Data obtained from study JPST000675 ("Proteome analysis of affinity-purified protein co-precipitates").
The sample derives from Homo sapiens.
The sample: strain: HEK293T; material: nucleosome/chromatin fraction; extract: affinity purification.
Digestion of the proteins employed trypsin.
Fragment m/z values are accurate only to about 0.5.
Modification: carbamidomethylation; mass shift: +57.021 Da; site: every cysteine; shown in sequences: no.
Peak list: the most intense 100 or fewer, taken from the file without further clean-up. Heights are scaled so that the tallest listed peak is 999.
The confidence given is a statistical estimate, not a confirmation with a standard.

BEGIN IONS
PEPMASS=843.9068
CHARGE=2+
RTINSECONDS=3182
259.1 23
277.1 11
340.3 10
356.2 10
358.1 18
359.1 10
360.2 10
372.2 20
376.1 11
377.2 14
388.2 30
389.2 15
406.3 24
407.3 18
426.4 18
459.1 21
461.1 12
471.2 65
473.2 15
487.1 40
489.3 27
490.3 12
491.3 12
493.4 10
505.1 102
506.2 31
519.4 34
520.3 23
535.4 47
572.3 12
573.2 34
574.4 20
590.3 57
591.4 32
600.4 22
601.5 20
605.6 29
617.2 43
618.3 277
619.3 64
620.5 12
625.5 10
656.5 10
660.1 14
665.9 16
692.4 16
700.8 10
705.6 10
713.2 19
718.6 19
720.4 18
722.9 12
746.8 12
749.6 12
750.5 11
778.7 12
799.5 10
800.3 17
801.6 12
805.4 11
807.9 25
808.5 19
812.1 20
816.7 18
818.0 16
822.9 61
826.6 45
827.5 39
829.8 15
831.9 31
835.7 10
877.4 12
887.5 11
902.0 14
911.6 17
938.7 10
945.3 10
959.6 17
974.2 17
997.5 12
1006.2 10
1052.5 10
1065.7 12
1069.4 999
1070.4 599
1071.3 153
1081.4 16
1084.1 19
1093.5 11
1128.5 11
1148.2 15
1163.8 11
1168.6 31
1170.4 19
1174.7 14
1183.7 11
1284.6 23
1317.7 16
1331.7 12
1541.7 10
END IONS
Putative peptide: IEEFVPPDENCPLK
Reliability: 0.98
Modified residues: only the fixed ones
Formula: C75H115N17O25S
Calculated monoisotopic mass: 1685.7971 Da
Mass error: +1.2 ppm
Cleavages seen: 3 of 13
From protein: ATP-dependent DNA helicase Q5 (RECQL5, O94762)
Protein's organism: Homo sapiens
Observed mass: 1685.799 Da
Order not fixed by the main ion series: I1-E3, P6-K14
Fragment annotation: 372.2: b3 | 519.4: b4 | 535.4: y9 2+ | 590.3: a5 | 600.4: b5-H2O | 618.3: b5 | 619.3: b5 isotope | 1069.4: y9 | 1070.4: y9 isotope | 1168.6: y10